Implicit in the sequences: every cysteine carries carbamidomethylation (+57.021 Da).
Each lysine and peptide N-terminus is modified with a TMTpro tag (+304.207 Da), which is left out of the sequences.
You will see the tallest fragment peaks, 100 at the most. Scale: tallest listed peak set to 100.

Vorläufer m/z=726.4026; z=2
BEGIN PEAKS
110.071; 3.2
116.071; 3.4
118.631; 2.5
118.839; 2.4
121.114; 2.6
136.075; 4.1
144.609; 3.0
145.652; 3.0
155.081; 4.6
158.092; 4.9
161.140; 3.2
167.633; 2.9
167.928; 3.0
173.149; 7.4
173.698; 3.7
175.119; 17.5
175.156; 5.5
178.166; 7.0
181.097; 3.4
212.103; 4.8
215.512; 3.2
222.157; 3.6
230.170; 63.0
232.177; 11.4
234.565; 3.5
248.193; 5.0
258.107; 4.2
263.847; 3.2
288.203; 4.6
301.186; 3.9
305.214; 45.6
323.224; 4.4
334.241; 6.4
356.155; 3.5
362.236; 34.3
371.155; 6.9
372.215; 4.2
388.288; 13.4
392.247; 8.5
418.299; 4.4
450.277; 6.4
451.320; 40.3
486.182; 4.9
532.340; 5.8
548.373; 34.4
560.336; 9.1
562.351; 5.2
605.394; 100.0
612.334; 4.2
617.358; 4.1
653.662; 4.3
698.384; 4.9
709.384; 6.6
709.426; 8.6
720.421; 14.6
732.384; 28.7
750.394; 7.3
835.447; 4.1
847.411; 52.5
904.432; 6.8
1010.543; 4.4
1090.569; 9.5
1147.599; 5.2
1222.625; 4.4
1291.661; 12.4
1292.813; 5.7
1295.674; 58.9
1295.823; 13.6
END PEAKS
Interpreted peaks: y1 +K at 451.320; y2 +P at 548.373; y3 +G at 605.394; y4 +D at 720.421; y5 +D at 835.447; y8 +PTG at 1090.569; b1 +G at 362.236; b3 +PT at 560.336; b4 +G at 617.358; b5 +D at 732.384; b6 +D at 847.411; b7 +G at 904.432; a1 at 334.241; a3 at 532.340; internal GP at 155.081; internal PTGD at 371.155; internal PTGDD at 486.182; whole tag at 305.214
Plausible peptides:
1) GPTGDDGPK (very high, 99%)
PTMs: only the fixed ones | Elemental formula: C50[13C]14H104N12[15N]4O21 | Calculated mass: 1450.7913 Da | Precursor mass error: -0.5 ppm | Explained intensity: 52% | Protein's organism: Mus musculus

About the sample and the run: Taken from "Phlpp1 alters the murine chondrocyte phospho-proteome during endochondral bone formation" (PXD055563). Sampled organism(s): Mus musculus. Experimental condition: material: chondrocytes; extract: total protein (unenriched); fraction: 08. Peptides were produced with trypsin as the protease. Instrument used: Orbitrap Fusion Lumos.